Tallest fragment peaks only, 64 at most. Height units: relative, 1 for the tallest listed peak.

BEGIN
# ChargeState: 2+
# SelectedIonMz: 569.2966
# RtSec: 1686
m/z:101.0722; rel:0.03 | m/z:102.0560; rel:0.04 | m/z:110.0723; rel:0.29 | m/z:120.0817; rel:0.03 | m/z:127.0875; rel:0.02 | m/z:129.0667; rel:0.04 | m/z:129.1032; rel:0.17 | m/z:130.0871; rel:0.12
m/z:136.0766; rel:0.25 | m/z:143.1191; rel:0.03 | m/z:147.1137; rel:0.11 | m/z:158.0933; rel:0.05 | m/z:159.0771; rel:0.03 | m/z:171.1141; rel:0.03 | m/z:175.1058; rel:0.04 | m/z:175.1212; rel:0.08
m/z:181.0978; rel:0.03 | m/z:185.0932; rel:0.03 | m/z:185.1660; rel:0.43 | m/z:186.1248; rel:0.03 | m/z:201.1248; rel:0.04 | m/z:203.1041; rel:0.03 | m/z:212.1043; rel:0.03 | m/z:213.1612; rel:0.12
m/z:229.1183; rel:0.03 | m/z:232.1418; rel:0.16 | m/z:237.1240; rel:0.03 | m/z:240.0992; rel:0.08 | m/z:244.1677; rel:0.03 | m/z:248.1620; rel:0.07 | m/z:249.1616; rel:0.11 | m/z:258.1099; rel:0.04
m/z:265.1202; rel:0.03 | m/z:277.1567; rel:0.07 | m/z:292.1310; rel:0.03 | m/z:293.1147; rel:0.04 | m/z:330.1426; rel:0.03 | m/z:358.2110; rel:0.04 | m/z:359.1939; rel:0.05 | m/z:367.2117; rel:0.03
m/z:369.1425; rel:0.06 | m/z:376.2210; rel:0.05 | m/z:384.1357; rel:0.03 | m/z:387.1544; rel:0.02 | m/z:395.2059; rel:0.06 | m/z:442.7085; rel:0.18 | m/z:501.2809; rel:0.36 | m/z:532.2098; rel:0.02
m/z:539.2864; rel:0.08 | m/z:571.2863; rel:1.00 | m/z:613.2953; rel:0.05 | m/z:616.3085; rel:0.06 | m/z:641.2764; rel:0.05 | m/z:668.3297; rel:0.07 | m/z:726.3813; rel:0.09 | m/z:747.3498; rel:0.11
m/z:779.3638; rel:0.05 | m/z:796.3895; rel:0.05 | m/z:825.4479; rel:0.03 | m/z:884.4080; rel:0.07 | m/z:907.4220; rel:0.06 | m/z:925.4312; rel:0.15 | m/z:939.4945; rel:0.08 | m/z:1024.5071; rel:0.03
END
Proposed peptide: LVEQEYQTK
Confidence: high, 99%
Competing matches: nothing close
Chemical formula: C50H80N12O18 | Calculated monoisotopic mass: 1136.5714 Da | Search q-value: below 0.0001 | Protein: Mitochondrial group I intron splicing factor CCM1 (CAALFM_C113010WA, A0A1D8PFL0) | Species: Candida albicans | Residues the ladder does not order: none
Assigned peaks: 101.0722 [imm Q], 102.0560 [imm E], 129.1032 [y(1)-H2O], 130.0871 [y(1)-NH3], 136.0766 [imm Y], 147.1137 [y(1)], 185.1660 [a(2)], 213.1612 [b(2)], 248.1620 [y(2)], 358.2110 [y(3)-H2O], 359.1939 [y(3)-NH3], 369.1425 [internal EQE-H2O], 376.2210 [y(3)], 387.1544 [internal EQE], 539.2864 [y(4)], 668.3297 [y(5)], 779.3638 [y(6)-NH3], 796.3895 [y(6)], 907.4220 [y(7)-H2O], 925.4312 [y(7)], 1024.5071 [y(8)]

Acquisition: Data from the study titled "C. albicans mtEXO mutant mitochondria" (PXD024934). The specimen is from Candida albicans. Isolated mitochondria; filter-aided sample preparation with trypsin digestion on 30 kDa spin filters; LC-MS/MS on an LTQ Orbitrap Elite. Experimental condition: material: isolated mitochondria; extract: FASP trypsin digest. Proteolysis was carried out with trypsin. The fragmentation method was HCD, and the measurements were made on LTQ Orbitrap Elite.